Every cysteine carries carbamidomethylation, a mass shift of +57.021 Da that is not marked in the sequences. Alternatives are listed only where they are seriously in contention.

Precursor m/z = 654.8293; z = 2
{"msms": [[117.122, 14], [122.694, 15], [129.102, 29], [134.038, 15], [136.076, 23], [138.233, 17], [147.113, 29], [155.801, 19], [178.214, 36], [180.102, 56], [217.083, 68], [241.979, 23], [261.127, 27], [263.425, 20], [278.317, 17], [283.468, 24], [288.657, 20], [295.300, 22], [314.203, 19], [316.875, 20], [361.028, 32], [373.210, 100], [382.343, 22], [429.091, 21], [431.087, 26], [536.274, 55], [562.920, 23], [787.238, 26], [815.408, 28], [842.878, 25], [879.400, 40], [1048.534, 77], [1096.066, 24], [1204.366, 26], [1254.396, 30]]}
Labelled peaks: y1-H2O 129.102, immonium Y 136.076, y1 147.113, b2 261.127, y3 373.210, y4 536.274, y9 1048.534
Sequence: LM[Oxidation]GDIQVYPEK
Chance of being right: 90%
Chemical formula: C58H93N13O19S | Theoretical neutral mass: 1307.6431 Da | Explained intensity: 32% | Species: Plasmodium berghei

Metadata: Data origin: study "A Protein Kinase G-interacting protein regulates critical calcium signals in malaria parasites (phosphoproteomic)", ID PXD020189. Organism of origin: Plasmodium berghei ANKA. The sample: strain: ANKA. Protease used: trypsin. The peptides were measured on Orbitrap Fusion Lumos.